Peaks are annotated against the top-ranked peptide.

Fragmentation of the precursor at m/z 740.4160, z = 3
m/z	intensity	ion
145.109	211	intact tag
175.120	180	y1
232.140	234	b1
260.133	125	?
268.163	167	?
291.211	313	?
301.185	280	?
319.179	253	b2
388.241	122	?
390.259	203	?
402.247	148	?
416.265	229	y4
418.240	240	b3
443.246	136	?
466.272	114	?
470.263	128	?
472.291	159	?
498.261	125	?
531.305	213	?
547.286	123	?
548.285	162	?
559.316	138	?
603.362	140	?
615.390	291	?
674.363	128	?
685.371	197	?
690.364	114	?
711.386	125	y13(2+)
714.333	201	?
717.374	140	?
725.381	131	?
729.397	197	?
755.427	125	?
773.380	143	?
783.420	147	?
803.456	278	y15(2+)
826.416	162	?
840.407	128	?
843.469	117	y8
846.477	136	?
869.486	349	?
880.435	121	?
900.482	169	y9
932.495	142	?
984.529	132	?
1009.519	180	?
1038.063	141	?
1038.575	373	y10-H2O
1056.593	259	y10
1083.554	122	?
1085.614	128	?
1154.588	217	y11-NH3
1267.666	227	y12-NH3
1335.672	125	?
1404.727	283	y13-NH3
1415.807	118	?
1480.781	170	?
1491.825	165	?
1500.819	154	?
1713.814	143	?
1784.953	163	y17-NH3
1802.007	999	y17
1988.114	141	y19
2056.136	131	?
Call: (itraq4)-SSVPVALHLDRGANLEAAVR - secure
Modified residues: an iTRAQ 4-plex tag on the N-terminus
Elemental formula: C93[13C]3H163N30[15N]O29
Error: -1.9 ppm
Explained intensity: 39%
Backbone bonds with an ion: 10 of 19
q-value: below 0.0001
Organism: Acidithiobacillus ferrooxidans
Precursor neutral mass: 2218.226 Da

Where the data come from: Material from Acidithiobacillus ferrooxidans ATCC 53993 was analysed. Sample conditions: strain: ATCC 53993; material: cells; itraq mix: control (114), adapted to 100 mM CdSO4 (115), 60 min shock in 75 mM CdSO4 (116). Digestion was done with trypsin. Spectra were acquired on TripleTOF 5600.